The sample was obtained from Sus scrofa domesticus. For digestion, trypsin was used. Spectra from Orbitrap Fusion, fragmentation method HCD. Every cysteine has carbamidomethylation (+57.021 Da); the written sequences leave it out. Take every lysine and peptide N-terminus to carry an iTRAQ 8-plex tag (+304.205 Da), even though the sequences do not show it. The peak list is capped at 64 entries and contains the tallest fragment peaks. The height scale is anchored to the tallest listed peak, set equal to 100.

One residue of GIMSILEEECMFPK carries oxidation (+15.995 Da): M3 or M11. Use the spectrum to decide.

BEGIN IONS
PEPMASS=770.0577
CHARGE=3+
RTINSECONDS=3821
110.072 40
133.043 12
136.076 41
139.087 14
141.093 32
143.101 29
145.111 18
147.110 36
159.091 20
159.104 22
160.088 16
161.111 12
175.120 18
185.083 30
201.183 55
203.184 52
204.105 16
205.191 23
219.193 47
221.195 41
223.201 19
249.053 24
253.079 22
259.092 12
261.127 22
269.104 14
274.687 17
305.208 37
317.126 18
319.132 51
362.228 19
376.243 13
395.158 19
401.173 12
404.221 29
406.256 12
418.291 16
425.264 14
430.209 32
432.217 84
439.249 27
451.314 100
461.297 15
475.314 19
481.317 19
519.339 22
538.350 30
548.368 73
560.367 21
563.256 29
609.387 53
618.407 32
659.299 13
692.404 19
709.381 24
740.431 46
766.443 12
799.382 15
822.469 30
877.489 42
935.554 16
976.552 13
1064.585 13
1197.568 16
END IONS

Placement on M3 fits b4 at 709.381, b5 at 822.469 and b6 at 935.554; placement on M11 does not. Position of the modification: M3. Written out: GIM[Oxidation]SILEEECMFPK.

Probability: 0.99
Assigned peaks: 451.31 is y1 | 548.37 is y2 | 305.21 is tag ion | 822.47 is b5 | 709.38 is b4 | 475.31 is b2 | 362.23 is b1 | 274.69 is y2++ | 935.55 is b6 | 1064.59 is b7 | 133.04 is imm(C(cam))